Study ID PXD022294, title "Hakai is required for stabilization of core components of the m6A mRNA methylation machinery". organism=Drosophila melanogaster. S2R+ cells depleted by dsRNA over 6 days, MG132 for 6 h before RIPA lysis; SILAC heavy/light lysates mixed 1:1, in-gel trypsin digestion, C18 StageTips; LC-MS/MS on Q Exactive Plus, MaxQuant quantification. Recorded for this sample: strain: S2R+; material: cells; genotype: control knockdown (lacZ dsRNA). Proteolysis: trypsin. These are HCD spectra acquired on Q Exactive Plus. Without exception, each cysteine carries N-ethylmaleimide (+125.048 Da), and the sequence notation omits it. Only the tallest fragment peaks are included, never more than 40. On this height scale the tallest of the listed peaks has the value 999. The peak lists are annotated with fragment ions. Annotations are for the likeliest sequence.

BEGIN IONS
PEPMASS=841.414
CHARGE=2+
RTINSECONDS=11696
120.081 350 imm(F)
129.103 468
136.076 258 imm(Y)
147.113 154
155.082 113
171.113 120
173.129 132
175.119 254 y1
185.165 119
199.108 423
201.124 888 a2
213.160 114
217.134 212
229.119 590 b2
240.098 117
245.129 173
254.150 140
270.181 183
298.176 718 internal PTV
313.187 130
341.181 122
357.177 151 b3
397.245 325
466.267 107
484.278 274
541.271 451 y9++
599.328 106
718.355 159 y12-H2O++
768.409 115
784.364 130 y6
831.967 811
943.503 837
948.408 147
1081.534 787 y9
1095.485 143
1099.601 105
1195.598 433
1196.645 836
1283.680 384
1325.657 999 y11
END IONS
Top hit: DLQPFPTVESMVYR
Match confidence: 0.90
Other contenders: none
PTMs: none
Elemental formula: C76H116N18O23S
Bond coverage: 5 of 13
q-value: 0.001
Species: Drosophila melanogaster
Observed mass: 1680.813 Da
Residues whose order the peaks leave open: D1-L2, P4-F5, P6-V8, E9-Y13